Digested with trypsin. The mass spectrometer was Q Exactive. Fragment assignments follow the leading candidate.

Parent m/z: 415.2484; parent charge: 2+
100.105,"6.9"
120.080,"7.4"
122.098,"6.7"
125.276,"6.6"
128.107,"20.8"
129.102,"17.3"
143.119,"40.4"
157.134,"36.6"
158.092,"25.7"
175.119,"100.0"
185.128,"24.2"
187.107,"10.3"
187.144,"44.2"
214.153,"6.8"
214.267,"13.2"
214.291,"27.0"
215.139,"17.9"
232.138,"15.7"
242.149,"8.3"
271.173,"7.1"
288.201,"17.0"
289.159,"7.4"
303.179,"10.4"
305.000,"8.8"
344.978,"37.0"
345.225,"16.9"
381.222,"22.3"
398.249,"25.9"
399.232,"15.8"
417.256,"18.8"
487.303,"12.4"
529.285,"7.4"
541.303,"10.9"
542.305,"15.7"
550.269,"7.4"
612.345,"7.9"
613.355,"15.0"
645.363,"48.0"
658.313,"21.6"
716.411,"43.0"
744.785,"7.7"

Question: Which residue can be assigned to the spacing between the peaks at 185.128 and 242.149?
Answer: Gap 57.021: glycine (G), residue mass 57.021.

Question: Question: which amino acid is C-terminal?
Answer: It is arginine (R).

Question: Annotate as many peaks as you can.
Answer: y1+ at 175.119, y3+ at 303.179, y5+ at 487.303, y7+ at 645.363, y8+ at 716.411, b2+ at 185.128, b3+ at 242.149, y1-NH3+ at 158.092, y4-H2O+ at 398.249, y4-NH3+ at 399.232, a2+ at 157.134, a3+ at 214.153

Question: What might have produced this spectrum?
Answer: IAGTAIGAR (prob. 99%)

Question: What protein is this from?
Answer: Dihydrolipoyl dehydrogenase (lpdA_2, Q79FW1), residues 346 to 354 (other genes whose proteins hold it: 1).

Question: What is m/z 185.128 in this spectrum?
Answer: mz=185.128; ion=b2+; description=the first 2 residues (IA), charge 1+

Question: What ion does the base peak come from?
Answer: That's y1+ at m/z 175.119, in other words the last residue (R), charge 1+.